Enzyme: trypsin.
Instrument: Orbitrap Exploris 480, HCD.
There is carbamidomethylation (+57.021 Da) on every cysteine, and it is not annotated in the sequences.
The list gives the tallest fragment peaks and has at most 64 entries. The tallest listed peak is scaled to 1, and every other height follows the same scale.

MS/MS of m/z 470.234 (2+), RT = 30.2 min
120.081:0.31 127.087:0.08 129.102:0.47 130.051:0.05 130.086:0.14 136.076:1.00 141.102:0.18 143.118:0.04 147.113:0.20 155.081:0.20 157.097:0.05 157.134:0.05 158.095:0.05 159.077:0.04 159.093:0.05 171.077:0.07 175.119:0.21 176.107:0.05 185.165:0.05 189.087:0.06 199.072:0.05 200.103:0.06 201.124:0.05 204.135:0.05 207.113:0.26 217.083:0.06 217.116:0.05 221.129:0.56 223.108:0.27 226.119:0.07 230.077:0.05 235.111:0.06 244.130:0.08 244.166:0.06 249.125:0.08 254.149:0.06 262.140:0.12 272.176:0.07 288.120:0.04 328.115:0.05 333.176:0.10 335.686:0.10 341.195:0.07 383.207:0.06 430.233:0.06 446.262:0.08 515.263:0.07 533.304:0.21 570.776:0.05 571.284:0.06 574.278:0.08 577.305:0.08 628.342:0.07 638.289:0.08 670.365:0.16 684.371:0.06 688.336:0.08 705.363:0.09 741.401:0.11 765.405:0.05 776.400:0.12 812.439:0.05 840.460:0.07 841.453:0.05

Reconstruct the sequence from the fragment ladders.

Precursor m/z 470.234, charge 2+, neutral mass 938.453 Da.

Series: y; read from: C-terminus; start: water plus a proton (19.018):
y1 147.113: +128.095 = K
y2 262.140: +115.027 = D
y3 333.176: +71.036 = A
y4 446.262: +113.086 = L/I
y5 577.305: +131.043 = M
y6 705.363: +128.058 = Q
y7 776.400: +71.037 = A
MH+ exceeds the last y ion by 163.06, corresponding to Y

The matching sequence is YAQMLADK, which has a calculated mass of 938.453 Da. Caveat: nothing in these steps tells L from I.

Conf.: 99%
Peak identities:
147.113 → y1
262.140 → y2
333.176 → y3
446.262 → y4
577.305 → y5
705.363 → y6
776.400 → y7
235.111 → b2
129.102 → y1-H2O
130.086 → y1-NH3
244.130 → y2-H2O
688.336 → y6-NH3
207.113 → a2
136.076 → imm. Y